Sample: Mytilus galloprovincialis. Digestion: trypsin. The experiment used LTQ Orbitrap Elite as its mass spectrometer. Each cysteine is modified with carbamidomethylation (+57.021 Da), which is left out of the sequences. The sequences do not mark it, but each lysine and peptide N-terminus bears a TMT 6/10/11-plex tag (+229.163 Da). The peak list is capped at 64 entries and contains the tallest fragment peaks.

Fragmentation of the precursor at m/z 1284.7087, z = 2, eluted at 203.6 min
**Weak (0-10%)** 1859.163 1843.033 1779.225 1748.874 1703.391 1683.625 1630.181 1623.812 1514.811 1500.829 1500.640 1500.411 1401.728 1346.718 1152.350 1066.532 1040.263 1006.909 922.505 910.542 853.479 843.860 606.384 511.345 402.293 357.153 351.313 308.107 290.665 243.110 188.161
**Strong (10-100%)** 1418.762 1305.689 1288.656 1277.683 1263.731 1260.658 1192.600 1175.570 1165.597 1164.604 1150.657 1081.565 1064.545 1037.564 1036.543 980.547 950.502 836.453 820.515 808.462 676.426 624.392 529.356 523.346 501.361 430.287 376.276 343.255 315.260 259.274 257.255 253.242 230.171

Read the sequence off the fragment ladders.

The precursor, m/z 1284.7087 with charge state 2+, has neutral mass 2567.403 Da.

y-ion series, C-terminus onward, starting at 19.018 (water plus a proton):
y1 376.276: +357.258 = K(+229.16)
y2 523.346: +147.070 = F
y3 624.392: +101.046 = T
y5 820.515: +196.123 = possibly P + V (order not shown)
y6 980.547: +160.032 = C(+57.02)
y7 1037.564: +57.017 = G
y8 1150.657: +113.093 = L/I
y9 1263.731: +113.074 = L/I
MH+ - last y ion: 1304.68 = a gap of unknown composition

b series, N-terminal end first, starting from the mass of a proton (1.007):
b1 343.255: +342.248 = L/I with the terminal +229.16
b2 430.287: +87.032 = S
b3 529.356: +99.069 = V
b4 676.426: +147.070 = F
b5 836.453: +160.027 = C(+57.02)
b6 950.502: +114.049 = N
b7 1064.545: +114.043 = N
b8 1192.600: +128.055 = Q
b9 1305.689: +113.089 = L/I
b10 1418.762: +113.073 = L/I

What the steps support is LSVFCNNQLLLGC(196.123 Da)TFK; they leave the rest open. I and L are not distinguished.

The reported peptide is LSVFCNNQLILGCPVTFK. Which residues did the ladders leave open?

PV accounts for the 196.123 gap (calc. 196.121).
Total: 2567.401 Da calculated, 2567.403 Da from the precursor.

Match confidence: 0.99
Fragment assignments: 230.171 -> cleaved tag; 243.110 -> internal NQ; 308.107 -> internal FC; 315.260 -> a1; 343.255 -> b1; 357.153 -> internal NNQ; 376.276 -> y1; 402.293 -> a2; 430.287 -> b2; 501.361 -> a3; 511.345 -> b3-H2O; 523.346 -> y2; 529.356 -> b3; 606.384 -> y3-H2O; 624.392 -> y3; 676.426 -> b4; 808.462 -> a5; 820.515 -> y5; 836.453 -> b5; 922.505 -> a6; 950.502 -> b6; 980.547 -> y6; 1036.543 -> a7; 1037.564 -> y7; 1064.545 -> b7; 1150.657 -> y8; 1164.604 -> a8; 1175.570 -> b8-NH3; 1192.600 -> b8; 1263.731 -> y9; 1277.683 -> a9; 1288.656 -> b9-NH3; 1305.689 -> b9; 1401.728 -> b10-NH3; 1418.762 -> b10; 1514.811 -> b11-NH3